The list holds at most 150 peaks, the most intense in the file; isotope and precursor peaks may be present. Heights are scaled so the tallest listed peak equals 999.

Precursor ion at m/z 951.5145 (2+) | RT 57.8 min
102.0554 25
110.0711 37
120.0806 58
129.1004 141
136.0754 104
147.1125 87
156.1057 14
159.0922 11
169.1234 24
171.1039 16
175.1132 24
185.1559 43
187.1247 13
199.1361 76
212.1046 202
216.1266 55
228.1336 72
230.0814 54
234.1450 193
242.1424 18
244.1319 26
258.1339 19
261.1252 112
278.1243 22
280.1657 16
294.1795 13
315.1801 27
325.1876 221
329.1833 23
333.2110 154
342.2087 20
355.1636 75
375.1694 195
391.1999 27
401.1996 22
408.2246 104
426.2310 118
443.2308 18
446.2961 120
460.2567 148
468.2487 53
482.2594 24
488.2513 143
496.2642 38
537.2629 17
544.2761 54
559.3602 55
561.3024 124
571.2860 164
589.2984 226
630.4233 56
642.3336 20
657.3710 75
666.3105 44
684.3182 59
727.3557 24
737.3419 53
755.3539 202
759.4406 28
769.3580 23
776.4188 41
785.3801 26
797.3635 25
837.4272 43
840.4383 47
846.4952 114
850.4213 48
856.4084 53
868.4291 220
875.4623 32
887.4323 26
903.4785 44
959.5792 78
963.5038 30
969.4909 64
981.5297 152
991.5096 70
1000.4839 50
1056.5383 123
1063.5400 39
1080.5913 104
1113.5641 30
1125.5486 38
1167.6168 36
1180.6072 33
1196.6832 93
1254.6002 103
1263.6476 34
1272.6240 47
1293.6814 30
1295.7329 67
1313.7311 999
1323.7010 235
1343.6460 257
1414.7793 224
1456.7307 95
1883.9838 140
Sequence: YPNLTPEQLSEAIIVSK
Match confidence: 95%
Modifications: none
Formula: C86H140N20O28
Error: -0.1 ppm
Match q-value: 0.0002
Precursor neutral mass: 1901.014 Da
What each peak is: y1 147.1125, y2 234.1450, y3 333.2110, y4 446.2961, y6 630.4233, y8 846.4952, y9 959.5792, y12 1313.7311, y12^2 657.3710, y13 1414.7793, b2 261.1252, b3 375.1694, b4 488.2513, b5 589.2984, b9 1056.5383, b11 1272.6240, b12 1343.6460, b13 1456.7307, y12-H2O 1295.7329, b5-H2O 571.2860, b10-H2O 1125.5486, b11-H2O 1254.6002, a4 460.2567, a5 561.3024, internal-PN 212.1046, internal-NL 228.1336, internal-PNL 325.1876, internal-NLT 329.1833, internal-PEQ 355.1636, internal-PEQL 468.2487, internal-PEQLSE 684.3182, immonium E 102.0554, immonium Y 136.0754

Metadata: The protein sample was treated with trypsin for digestion.